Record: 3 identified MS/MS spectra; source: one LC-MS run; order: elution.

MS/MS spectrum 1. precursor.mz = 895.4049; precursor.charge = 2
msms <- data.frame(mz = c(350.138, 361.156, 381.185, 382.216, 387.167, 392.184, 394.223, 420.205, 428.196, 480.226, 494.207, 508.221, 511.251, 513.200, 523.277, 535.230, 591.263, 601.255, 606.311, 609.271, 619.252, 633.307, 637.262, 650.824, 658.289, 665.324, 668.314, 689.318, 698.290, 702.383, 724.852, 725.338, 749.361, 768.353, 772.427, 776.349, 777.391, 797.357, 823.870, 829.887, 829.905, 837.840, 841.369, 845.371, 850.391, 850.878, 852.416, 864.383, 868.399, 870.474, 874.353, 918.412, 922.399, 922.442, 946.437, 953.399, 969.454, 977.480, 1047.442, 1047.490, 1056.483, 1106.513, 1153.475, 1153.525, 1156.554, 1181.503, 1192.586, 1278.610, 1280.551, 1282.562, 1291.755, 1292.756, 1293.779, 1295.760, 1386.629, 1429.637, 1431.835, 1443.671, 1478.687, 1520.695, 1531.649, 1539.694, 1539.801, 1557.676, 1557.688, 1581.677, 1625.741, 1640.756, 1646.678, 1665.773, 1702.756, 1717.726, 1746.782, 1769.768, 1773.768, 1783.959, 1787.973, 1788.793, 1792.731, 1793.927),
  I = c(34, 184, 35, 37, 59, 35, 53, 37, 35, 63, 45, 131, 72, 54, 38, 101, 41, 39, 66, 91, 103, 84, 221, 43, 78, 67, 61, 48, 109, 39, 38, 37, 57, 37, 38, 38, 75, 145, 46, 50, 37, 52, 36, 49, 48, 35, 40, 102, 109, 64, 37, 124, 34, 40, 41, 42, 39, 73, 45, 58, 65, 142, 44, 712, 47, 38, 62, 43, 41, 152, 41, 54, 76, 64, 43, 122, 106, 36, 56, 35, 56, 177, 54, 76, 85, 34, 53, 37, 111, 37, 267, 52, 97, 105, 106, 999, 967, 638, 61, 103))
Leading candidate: TMQFEPSTAVYDAC[+71.0371]R, probability 0.99
PTMs: propionamide on C14
Chemical formula: C76H116N20O26S2
Mass error: +7.9 ppm
Precursor neutral mass: 1788.795 Da
Fragment annotation: 420.205 (y_3 +AC[+71.0371]R) | 535.230 (y_4 +D) | 698.290 (y_5 +Y) | 797.357 (y_6 +V) | 868.399 (y_7 +A) | 969.454 (y_8 +T) | 1056.483 (y_9 +S) | 1153.525 (y_10 +P) | 1282.562 (y_11 +E) | 1429.637 (y_12 +F) | 1557.688 (y_13 +Q) | 361.156 (b_3 +TMQ) | 508.221 (b_4 +F) | 637.262 (b_5 +E) | 922.399 (b_8 +PST) | 850.391 (y_7-H2O) | 1539.694 (y_13-H2O) | 619.252 (b_5-H2O) | 480.226 (a_4) | 609.271 (a_5)

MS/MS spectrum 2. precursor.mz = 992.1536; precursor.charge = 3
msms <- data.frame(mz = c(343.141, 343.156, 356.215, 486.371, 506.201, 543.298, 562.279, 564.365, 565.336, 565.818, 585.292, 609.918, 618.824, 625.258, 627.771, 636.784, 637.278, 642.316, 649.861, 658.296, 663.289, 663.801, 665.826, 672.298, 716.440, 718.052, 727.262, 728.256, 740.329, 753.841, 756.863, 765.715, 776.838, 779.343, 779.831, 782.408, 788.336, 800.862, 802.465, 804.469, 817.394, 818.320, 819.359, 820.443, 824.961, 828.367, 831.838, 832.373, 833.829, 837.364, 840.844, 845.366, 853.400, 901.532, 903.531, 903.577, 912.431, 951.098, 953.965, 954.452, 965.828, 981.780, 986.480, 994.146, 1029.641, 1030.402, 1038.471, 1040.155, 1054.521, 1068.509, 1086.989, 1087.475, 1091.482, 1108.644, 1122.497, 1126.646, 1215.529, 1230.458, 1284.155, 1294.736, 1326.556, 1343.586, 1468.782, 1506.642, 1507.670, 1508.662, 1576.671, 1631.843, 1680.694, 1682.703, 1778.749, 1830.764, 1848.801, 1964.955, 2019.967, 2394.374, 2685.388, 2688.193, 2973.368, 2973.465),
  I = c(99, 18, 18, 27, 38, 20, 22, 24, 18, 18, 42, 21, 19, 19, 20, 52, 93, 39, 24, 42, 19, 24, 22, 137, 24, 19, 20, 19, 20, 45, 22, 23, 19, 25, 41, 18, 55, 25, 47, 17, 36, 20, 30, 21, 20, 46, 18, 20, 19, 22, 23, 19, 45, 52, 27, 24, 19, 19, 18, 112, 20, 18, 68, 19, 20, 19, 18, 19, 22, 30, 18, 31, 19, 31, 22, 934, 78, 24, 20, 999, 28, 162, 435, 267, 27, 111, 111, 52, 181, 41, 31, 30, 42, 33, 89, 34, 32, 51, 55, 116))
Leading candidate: LLEGDGGPNTGGM[+15.9949]GAYC[+71.0371]PAPQVSNDLLLK, probability 0.99
PTMs: oxidation on M13 and propionamide on C17
Chemical formula: C127H204N34O44S2
Mass error: +6.0 ppm
Precursor neutral mass: 2973.439 Da
Fragment annotation: 486.371 (y_4) | 802.465 (y_7 +SND) | 901.532 (y_8 +V) | 1126.646 (y_10 +PQ) | 1294.736 (y_12 +PA) | 1468.782 (y_13 +C[+71.0371]) | 1631.843 (y_14 +Y) | 953.965 (y_17^2+ +M[+15.9949]GA) | 356.215 (b_3 +LLE) | 585.292 (b_6 +GDG) | 642.316 (b_7 +G) | 853.400 (b_9 +PN) | 954.452 (b_10 +T) | 1068.509 (b_12 +GG) | 1215.529 (b_13 +M[+15.9949]) | 1343.586 (b_15 +GA) | 1506.642 (b_16 +Y) | 1680.694 (b_17 +C[+71.0371]) | 1848.801 (b_19 +PA) | 1108.644 (y_10-H2O) | 1326.556 (b_15-NH3) | 1830.764 (b_19-H2O) | 986.480 (p-NH3^3+) | 343.141 (int C[+71.0371]PA)

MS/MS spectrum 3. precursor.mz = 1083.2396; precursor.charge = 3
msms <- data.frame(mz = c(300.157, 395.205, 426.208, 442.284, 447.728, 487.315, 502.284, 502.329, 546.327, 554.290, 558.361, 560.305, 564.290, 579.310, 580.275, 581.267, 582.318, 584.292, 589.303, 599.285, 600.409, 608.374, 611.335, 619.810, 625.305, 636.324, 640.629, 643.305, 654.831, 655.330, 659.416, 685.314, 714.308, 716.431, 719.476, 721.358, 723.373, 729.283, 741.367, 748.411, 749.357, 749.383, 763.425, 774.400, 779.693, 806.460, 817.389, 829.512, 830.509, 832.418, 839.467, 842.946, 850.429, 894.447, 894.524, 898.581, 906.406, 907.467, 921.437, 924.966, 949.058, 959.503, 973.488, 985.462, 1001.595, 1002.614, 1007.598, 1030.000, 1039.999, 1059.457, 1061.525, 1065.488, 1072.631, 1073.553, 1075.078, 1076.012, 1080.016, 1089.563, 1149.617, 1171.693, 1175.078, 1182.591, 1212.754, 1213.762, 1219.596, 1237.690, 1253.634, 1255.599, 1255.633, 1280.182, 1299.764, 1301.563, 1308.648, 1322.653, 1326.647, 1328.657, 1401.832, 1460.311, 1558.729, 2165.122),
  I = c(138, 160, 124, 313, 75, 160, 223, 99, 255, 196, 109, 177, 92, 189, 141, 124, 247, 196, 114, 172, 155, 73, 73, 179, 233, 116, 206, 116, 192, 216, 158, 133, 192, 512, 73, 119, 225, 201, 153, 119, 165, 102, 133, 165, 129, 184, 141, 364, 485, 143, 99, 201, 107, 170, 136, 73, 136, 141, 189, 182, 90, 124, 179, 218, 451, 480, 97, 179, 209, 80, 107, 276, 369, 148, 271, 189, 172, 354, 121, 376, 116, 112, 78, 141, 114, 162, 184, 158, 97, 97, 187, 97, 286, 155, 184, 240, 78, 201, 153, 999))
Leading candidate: SGDAPLTVNELGTAYVSATTGAVATALGLNALTK, probability 0.90
PTMs: none
Chemical formula: C141H235N37O50
Mass error: -0.4 ppm
Precursor neutral mass: 3246.697 Da
Fragment annotation: 546.327 (y_5) | 659.416 (y_6 +L) | 716.431 (y_7 +G) | 829.512 (y_8 +L) | 1001.595 (y_10 +TA) | 1072.631 (y_11 +A) | 1171.693 (y_12 +V) | 1299.764 (y_14 +GA) | 741.367 (b_8) | 1255.633 (b_13) | 1326.647 (b_14 +A) | 723.373 (b_8-H2O) | 1308.648 (b_14-H2O)

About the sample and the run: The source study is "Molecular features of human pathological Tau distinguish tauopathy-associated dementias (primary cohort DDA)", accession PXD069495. Sample origin: Homo sapiens. Cortex homogenised, sarkosyl-insoluble fraction isolated by ultracentrifugation, FASP trypsin digestion with acrylamide alkylation, C18 desalting; nanoElute C18 90 min gradient on timsTOF Pro in DDA-PASEF mode. Sample details: material: cerebral cortex; clinical group: chronic traumatic encephalopathy; extract: sarkosyl-insoluble fraction. Enzyme used for proteolysis: trypsin. Measured on timsTOF Pro.